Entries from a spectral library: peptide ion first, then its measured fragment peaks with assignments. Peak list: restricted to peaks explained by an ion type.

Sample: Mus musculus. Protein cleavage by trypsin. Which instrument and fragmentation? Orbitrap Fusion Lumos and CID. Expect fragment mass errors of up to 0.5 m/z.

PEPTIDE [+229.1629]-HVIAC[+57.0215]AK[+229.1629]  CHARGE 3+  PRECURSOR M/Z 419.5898
290.22   427 = b3 2+
304.18   511 = y3 2+
325.75   619 = b4 2+
339.76   605 = y4 2+
367.16   120 = b1
376.17   799 = y1
377.00   136 = y1 isotope
405.79   733 = b5 2+
413.64   303 = p-H2O 3+
447.28   1000 = y2
466.26   328 = b2
467.27   84 = b2 isotope
579.35   477 = b3
580.43   102 = b3 isotope
607.28   414 = y3
608.24   102 = y3 isotope
650.35   289 = b4
651.39   78 = b4 isotope
678.37   278 = y4
679.48   104 = y4 isotope
Estimated probability: 99%

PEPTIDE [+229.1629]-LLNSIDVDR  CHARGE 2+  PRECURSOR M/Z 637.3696
273.08   61 = y2-NH3
315.16   62 = a1
343.26   175 = b1
389.11   660 = y3
390.14   87 = y3 isotope
456.30   147 = b2
570.36   89 = b3
571.38   43 = b3 isotope
628.54   407 = p-H2O 2+
657.32   193 = b4
770.44   112 = b5
818.37   127 = y7
885.43   1000 = b6
886.47   290 = b6 isotope
931.46   206 = y8
932.38   46 = y8 isotope
984.50   80 = b7
1099.57   530 = b8
1100.62   169 = b8 isotope
Estimated probability: 99%

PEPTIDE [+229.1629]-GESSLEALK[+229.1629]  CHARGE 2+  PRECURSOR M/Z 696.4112
376.31   704 = y1
388.26   208 = a2
416.29   388 = b2
489.38   446 = y2
503.25   213 = b3
560.42   1000 = y3
561.33   181 = y3 isotope
590.30   385 = b4
671.40   186 = y4-H2O
685.32   163 = b5-H2O
687.47   844 = p-H2O 2+
689.46   182 = y4
703.37   215 = b5
802.53   250 = y5
832.46   933 = b6
833.44   182 = b6 isotope
889.55   253 = y6
903.42   700 = b7
976.57   517 = y7
1016.48   589 = b8
Estimated probability: 99%

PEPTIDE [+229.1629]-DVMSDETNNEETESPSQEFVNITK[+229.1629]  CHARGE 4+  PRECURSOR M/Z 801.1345
376.21   421 = y1
477.26   1000 = y2
478.21   142 = y2 isotope
575.25   112 = b3
590.32   191 = y3
704.48   354 = y4
705.49   114 = y4 isotope
740.07   630 = y11 2+
853.48   637 = b13-H2O 2+
862.50   223 = b13 2+
919.56   233 = y14 2+
1007.36   121 = b7
1117.61   120 = b18-H2O 2+
1121.46   117 = b8
Estimated probability: 99%

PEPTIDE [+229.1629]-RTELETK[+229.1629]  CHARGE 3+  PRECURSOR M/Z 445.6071
308.68   591 = b3 2+
365.04   675 = b4 2+
376.22   499 = y1
377.09   73 = y1 isotope
415.87   305 = y5-H2O 2+
429.82   1000 = b5 2+
439.62   820 = p-H2O 3+
477.26   831 = y2
478.10   135 = y2 isotope
599.30   476 = b3-NH3
600.27   83 = b3-NH3 isotope
606.25   658 = y3
719.43   215 = y4
Estimated probability: 95%